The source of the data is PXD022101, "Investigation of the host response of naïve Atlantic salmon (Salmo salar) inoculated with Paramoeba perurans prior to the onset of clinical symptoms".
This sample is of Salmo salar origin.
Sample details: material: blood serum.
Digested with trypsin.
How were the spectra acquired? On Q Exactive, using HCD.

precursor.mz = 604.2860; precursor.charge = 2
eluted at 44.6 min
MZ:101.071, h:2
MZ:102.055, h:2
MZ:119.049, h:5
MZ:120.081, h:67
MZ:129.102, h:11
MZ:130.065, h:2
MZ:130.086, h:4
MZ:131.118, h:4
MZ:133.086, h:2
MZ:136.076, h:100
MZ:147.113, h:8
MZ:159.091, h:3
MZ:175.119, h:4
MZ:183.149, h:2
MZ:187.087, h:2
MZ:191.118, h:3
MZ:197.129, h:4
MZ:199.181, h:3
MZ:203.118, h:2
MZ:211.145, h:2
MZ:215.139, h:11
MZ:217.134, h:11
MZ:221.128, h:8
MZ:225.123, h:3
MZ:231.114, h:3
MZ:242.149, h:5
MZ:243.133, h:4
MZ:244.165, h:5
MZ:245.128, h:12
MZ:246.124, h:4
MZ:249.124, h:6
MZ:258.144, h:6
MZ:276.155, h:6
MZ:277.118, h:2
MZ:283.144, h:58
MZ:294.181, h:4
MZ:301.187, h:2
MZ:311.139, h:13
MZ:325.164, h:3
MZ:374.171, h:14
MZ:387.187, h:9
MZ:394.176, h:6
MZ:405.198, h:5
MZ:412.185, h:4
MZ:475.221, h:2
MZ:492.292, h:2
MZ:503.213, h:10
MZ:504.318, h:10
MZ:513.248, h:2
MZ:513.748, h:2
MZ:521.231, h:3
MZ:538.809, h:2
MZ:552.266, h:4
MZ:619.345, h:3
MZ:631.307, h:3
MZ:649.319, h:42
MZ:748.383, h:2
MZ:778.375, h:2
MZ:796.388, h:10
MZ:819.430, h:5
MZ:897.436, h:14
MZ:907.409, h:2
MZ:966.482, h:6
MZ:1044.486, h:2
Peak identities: 102.055 -> immonium E; 120.081 -> immonium F; 129.102 -> y1-18; 130.086 -> y1-17; 136.076 -> immonium Y; 147.113 -> y1; 217.134 -> int(FP-28); 221.128 -> int(FT-28); 231.114 -> int(FT-18); 245.128 -> int(FP); 249.124 -> int(FT); 258.144 -> y2-18; 276.155 -> y2; 277.118 -> int(FE); 283.144 -> a2; 311.139 -> b2; 325.164 -> y5^2; 374.171 -> int(PFE); 387.187 -> y3-18; 394.176 -> b3-18; 405.198 -> y3; 412.185 -> b3; 503.213 -> int(PFEE); 513.748 -> y8-18^2; 552.266 -> y4; 631.307 -> y5-18; 649.319 -> y5; 778.375 -> y6-18; 796.388 -> y6; 897.436 -> y7
Best match: YFTFPFEEK
Match probability: 0.99
PTMs: none
Chemical formula: C61H78N10O16
Calculated mass: 1206.5597 Da
Precursor mass error: -1.9 ppm
Bond coverage: 7 of 8
From protein: Glycogen debranching enzyme (LOC106599117, A0A1S3QZX8)
Species: Salmo salar
Measured neutral mass: 1206.557 Da
Order not shown by the fragments: Y1-F2